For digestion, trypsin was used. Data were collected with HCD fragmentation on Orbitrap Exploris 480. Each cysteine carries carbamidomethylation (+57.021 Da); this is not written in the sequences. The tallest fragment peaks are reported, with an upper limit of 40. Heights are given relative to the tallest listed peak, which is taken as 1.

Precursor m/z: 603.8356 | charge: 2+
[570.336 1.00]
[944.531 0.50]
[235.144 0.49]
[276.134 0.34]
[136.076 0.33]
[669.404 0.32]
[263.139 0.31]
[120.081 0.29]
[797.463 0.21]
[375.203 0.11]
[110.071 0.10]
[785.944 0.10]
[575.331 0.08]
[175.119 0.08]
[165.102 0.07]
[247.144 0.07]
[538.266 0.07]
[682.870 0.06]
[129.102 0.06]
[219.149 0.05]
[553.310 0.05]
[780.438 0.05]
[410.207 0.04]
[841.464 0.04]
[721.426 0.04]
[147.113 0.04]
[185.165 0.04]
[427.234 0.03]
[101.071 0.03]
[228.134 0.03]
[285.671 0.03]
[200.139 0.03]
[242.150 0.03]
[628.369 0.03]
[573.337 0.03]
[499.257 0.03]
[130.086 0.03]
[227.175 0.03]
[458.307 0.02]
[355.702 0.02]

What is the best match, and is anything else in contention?
YVFQVPLANR
Match probability: 0.99

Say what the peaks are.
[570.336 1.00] y5
[944.531 0.50] y8
[235.144 0.49] a2
[276.134 0.34] internal-FQ
[136.076 0.33] immonium Y
[669.404 0.32] y6
[263.139 0.31] b2
[120.081 0.29] immonium F
[797.463 0.21] y7
[375.203 0.11] internal-VFQ
[110.071 0.10] unknown
[785.944 0.10] unknown
[575.331 0.08] unknown
[175.119 0.08] y1
[165.102 0.07] unknown
[247.144 0.07] internal-VF
[538.266 0.07] b4
[682.870 0.06] unknown
[129.102 0.06] unknown
[219.149 0.05] internal-VF-CO
[553.310 0.05] y5-NH3
[780.438 0.05] y7-NH3
[410.207 0.04] b3
[841.464 0.04] unknown
[721.426 0.04] unknown
[147.113 0.04] unknown
[185.165 0.04] unknown
[427.234 0.03] unknown
[101.071 0.03] immonium Q
[228.134 0.03] internal-QV
[285.671 0.03] y5++
[200.139 0.03] internal-QV-CO
[242.150 0.03] unknown
[628.369 0.03] unknown
[573.337 0.03] unknown
[499.257 0.03] unknown
[130.086 0.03] unknown
[227.175 0.03] unknown
[458.307 0.02] unknown
[355.702 0.02] unknown